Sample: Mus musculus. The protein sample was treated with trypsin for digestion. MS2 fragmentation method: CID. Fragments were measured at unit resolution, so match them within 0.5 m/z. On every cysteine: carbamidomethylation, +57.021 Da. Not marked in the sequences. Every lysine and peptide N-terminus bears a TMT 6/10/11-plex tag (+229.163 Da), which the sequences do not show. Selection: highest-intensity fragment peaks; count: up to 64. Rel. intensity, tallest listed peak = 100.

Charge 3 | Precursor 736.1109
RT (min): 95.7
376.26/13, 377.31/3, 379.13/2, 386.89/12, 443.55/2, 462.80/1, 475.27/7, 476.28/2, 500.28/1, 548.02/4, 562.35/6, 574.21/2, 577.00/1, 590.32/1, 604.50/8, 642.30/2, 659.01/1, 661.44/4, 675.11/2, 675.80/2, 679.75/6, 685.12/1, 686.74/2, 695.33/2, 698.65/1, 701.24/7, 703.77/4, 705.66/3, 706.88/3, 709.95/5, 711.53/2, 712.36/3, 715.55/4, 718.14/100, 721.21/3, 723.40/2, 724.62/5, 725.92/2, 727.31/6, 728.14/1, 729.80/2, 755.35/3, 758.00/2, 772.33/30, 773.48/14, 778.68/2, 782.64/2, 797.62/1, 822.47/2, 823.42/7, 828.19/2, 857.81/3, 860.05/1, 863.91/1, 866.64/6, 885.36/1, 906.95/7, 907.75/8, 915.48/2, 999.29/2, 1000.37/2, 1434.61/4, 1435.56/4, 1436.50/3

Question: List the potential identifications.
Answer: SIEGPPNLGINLPLSVK, probability 0.99

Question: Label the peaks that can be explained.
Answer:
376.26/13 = y1, 377.31/3 = y1 isotope, 379.13/2 = ?, 386.89/12 = y5++, 443.55/2 = ?, 462.80/1 = ?, 475.27/7 = y2, 476.28/2 = y2 isotope, 500.28/1 = ?, 548.02/4 = ?, 562.35/6 = y3, 574.21/2 = ?, 577.00/1 = ?, 590.32/1 = ?, 604.50/8 = b10++, 642.30/2 = ?, 659.01/1 = ?, 661.44/4 = b11++, 675.11/2 = ?, 675.80/2 = ?, 679.75/6 = ?, 685.12/1 = ?, 686.74/2 = ?, 695.33/2 = ?, 698.65/1 = ?, 701.24/7 = ?, 703.77/4 = ?, 705.66/3 = ?, 706.88/3 = ?, 709.95/5 = ?, 711.53/2 = ?, 712.36/3 = ?, 715.55/4 = ?, 718.14/100 = b12++, 721.21/3 = ?, 723.40/2 = ?, 724.62/5 = ?, 725.92/2 = ?, 727.31/6 = ?, 728.14/1 = ?, 729.80/2 = ?, 755.35/3 = y5-NH3, 758.00/2 = ?, 772.33/30 = y5, 773.48/14 = y5 isotope, 778.68/2 = ?, 782.64/2 = ?, 797.62/1 = ?, 822.47/2 = ?, 823.42/7 = b14++, 828.19/2 = ?, 857.81/3 = ?, 860.05/1 = ?, 863.91/1 = ?, 866.64/6 = b15++, 885.36/1 = ?, 906.95/7 = b16-H2O++, 907.75/8 = ?, 915.48/2 = ?, 999.29/2 = ?, 1000.37/2 = ?, 1434.61/4 = b12, 1435.56/4 = b12 isotope, 1436.50/3 = ?

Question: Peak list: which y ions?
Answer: y1, y2, y3 and y5.

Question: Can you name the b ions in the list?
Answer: b10, b11, b12, b14 and b15.

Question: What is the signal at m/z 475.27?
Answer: m/z 475.27 is identified as y2, representing the last 2 residues (VK), charge 1+.